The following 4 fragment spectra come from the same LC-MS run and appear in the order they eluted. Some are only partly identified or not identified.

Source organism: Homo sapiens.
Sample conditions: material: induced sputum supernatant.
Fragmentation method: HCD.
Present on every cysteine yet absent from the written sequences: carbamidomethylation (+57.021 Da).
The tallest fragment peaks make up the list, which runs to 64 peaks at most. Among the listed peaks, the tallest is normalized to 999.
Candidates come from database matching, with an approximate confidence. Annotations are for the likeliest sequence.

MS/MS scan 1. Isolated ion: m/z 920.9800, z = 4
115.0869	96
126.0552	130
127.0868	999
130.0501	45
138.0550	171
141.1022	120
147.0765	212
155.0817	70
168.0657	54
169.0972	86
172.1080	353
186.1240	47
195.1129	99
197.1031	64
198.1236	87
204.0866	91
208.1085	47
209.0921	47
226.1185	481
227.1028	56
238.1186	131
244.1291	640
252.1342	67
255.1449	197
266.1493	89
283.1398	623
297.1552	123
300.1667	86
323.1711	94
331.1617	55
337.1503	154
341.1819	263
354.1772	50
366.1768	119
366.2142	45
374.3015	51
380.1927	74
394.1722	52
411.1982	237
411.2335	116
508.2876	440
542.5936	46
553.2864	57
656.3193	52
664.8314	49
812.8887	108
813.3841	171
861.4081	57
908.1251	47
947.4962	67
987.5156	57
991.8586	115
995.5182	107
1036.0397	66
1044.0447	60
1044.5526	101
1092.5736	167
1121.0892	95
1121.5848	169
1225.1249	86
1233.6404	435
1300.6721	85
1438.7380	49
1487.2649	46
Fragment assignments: 147.0765 y1, 244.1291 y2, 341.1819 y3, 1300.6721 y12, 995.5182 y19^2+, 1044.0447 y20^2+, 1092.5736 y21^2+, 1121.0892 y22^2+, 1233.6404 y24^2+, 130.0501 y1-17, 226.1185 y2-18, 227.1028 y2-17, 323.1711 y3-18, 1225.1249 y24-17^2+, 252.1342 int(GPP), 266.1493 int(APP), 283.1398 int(PQG), 297.1552 int(PQA), 354.1772 int(PQQ), 380.1927 int(PQGP), 411.1982 int(GQQP), 411.2335 int(GKPQ), 1044.5526 y20^2+ 13C, 1121.5848 y22^2+ 13C
Best candidate: NPQQPQAPPAGKPQGPPPPPQGGRPPRPAQGQQPPQ with an M+1 precursor
Probability correct: 0.80
Measured neutral mass: 3679.891 Da (M+1 peak)

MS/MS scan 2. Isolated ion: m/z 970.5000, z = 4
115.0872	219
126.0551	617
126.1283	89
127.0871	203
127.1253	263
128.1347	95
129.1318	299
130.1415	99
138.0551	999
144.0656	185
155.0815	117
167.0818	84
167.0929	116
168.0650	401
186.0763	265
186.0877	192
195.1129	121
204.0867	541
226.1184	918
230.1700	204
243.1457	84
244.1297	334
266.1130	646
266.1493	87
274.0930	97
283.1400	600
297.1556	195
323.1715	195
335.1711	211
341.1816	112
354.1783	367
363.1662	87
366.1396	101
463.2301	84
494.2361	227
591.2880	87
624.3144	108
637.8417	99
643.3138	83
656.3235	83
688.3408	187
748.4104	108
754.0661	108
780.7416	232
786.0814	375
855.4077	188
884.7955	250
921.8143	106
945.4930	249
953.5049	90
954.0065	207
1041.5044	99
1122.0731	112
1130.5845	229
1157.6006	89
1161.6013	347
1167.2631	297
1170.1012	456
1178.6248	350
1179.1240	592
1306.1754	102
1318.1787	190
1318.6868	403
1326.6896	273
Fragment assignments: 244.1297 y2, 341.1816 y3, 953.5049 y18^2+, 1178.6248 y23^2+, 786.0814 y23^3+, 1326.6896 y26^2+, 884.7955 y26^3+, 186.0877 b2, 283.1400 b3, 226.1184 y2-18, 323.1715 y3-18, 1170.1012 y23-17^2+, 1318.1787 y26-17^2+, 266.1130 b3-17, 363.1662 b4-17, 855.4077 b10-18, 266.1493 int(PPA), 297.1556 int(PQA), 354.1783 int(PQQ), 494.2361 int(PPAGGN), 954.0065 y18^2+ 13C, 1179.1240 y23^2+ 13C, 1318.6868 y26-17^2+ 13C
Best candidate: QGPPPPAGGNPQQPQAPPAGQPQGPPRPPQGGRPSRPPQ with an M+1 precursor
Probability correct: 0.45
Other contenders: QGPPPPAGGNPQQPQAPPAGQPQGPPRPPQ(+0.98)GGRPSRPPQ, 0.10
Measured neutral mass: 3877.971 Da (M+1 peak)

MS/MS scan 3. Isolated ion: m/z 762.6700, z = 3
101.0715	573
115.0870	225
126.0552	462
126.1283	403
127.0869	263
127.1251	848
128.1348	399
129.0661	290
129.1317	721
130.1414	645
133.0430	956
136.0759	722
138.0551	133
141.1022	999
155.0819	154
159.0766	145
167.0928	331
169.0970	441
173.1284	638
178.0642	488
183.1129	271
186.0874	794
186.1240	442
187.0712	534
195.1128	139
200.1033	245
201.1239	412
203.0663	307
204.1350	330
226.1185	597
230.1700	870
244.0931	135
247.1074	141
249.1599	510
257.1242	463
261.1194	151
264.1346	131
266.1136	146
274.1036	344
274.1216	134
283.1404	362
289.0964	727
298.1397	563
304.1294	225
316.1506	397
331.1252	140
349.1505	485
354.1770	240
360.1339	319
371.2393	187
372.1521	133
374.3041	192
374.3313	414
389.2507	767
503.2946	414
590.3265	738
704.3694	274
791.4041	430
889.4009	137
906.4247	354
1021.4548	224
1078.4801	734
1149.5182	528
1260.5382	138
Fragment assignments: 389.2507 y3, 503.2946 y4, 590.3265 y5, 704.3694 y6, 791.4041 y7, 906.4247 y8, 1021.4548 y9, 1078.4801 y10, 1149.5182 y11, 201.1239 b2, 316.1506 b3, 371.2393 y3-18, 889.4009 y8-17, 1260.5382 y12-17, 183.1129 b2-18, 298.1397 b3-18, 173.1284 a2, 244.0931 int(DAG), 257.1242 int(QAG), 274.1036 int(SDA), 331.1252 int(SDAG), 360.1339 int(CQA), 372.1521 int(QAGD), 101.0715 immonium Q, 133.0430 immonium C(cam), 136.0759 immonium Y
Best candidate: LSDAGQ(+0.98)YLCQAGDDSNSNKKN
Probability correct: 0.60
Other contenders: LSDAGQYLCQAGDDSNSNKKN with an M+1 precursor, 0.20; LSDAGQYLCQ(+0.98)AGDDSNSNKKN, 0.15
Taxon: Homo sapiens
Measured neutral mass: 2284.988 Da

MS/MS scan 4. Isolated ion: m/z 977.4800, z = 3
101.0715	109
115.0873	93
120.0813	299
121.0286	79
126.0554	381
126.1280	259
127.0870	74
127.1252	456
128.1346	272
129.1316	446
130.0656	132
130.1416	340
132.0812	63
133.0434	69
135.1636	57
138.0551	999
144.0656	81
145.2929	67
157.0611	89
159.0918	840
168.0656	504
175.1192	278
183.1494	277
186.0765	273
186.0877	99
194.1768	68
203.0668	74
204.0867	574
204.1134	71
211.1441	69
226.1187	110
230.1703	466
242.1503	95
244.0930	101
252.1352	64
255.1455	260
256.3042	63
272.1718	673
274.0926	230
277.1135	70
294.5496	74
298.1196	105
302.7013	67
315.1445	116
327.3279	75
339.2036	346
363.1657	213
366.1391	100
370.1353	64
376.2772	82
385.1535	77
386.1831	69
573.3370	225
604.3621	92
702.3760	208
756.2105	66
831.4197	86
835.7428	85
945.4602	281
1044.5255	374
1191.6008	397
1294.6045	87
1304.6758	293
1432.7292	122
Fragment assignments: 175.1192 y1, 272.1718 y2, 573.3370 y5, 702.3760 y6, 831.4197 y7, 945.4602 y8, 1044.5255 y9, 1191.6008 y10, 1304.6758 y11, 1432.7292 y12, 203.0668 b2, 255.1455 y2-17, 370.1353 b4-18, 1294.6045 b13-17, 339.2036 int(PIQ), 386.1831 int(QAW), 101.0715 immonium Q, 120.0813 immonium F, 159.0918 immonium W
Best candidate: SDGQLQEGSPIQAWQLFVNEESTIPR with an M+1 precursor
Probability correct: 0.45
Other contenders: SDGQLQEGSPIQ(+0.98)AWQLFVNEESTIPR, 0.20; SDGQLQ(+0.98)EGSPIQAWQLFVNEESTIPR, 0.15
Taxon: Homo sapiens
Measured neutral mass: 2929.418 Da (M+1 peak)